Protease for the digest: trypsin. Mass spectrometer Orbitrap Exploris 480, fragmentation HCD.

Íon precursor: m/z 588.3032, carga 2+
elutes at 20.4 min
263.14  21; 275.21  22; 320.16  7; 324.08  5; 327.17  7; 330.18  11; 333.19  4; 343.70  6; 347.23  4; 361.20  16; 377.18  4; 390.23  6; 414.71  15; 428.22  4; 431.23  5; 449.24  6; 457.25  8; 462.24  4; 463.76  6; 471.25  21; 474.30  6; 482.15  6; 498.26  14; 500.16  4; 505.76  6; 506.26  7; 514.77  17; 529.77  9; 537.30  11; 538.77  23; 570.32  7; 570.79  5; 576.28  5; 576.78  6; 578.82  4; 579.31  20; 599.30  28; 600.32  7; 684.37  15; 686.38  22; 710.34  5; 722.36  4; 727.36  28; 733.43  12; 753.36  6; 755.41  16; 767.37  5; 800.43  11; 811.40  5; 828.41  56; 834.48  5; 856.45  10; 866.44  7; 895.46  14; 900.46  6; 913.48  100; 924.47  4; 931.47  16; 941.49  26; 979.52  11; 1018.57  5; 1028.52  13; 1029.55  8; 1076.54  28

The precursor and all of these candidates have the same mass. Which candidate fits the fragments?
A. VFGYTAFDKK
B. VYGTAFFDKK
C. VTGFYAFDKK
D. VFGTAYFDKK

Candidate B.

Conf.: 0.90
Matched peaks:
b2: 263.14
y2: 275.21
b3: 320.16
int(GTAF): 377.18
y3: 390.23
y8 2+: 457.25
y9-H2O 2+: 529.77
y4: 537.30
y9 2+: 538.77
prec-H2O 2+: 579.31
y5: 684.37
y6: 755.41
y7: 856.45
y8-H2O: 895.46
y8: 913.48
y9: 1076.54
Probable co-eluting peptide: FSLTQTHWR (2+, m/z 588.30): y2 361.20, b4 449.24, y3 498.26, y4 599.30, y5 727.36, y6 828.41, y7 941.49, y8 1028.52